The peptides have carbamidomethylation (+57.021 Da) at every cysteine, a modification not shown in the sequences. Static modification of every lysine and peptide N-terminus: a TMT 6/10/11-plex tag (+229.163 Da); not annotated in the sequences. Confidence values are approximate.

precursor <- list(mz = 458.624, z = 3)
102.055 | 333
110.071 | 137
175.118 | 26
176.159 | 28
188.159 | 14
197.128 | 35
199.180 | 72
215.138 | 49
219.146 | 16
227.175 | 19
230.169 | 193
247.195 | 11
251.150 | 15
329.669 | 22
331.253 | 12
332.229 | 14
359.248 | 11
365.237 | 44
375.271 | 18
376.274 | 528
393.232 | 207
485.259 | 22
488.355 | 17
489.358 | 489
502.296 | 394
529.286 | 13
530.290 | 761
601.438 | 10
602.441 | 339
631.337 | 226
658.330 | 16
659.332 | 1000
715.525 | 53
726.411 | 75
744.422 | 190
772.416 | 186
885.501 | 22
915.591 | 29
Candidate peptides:
1) YHEILIK: 99%
Modified residues: only the fixed ones
Explained intensity: 92%
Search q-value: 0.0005
Measured neutral mass: 1372.850 Da
Residues the ladder does not order: none
Identified fragments: 376.274 (y(1)), 489.358 (y(2)), 602.441 (y(3)), 715.525 (y(4)), 393.232 (b(1)), 530.290 (b(2)), 659.332 (b(3)), 772.416 (b(4)), 885.501 (b(5)), 359.248 (y(1)-NH3), 365.237 (a(1)), 502.296 (a(2)), 631.337 (a(3)), 744.422 (a(4)), 199.180 (int(IL-CO)), 227.175 (int(IL)), 102.055 (imm E), 110.071 (imm H), 230.169 (tag ion)

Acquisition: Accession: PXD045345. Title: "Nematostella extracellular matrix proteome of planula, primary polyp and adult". Species: Nematostella vectensis. Sample details: material: decellularized mesoglea (extracellular matrix). The digest was prepared with trypsin. The spectra were recorded on Q Exactive.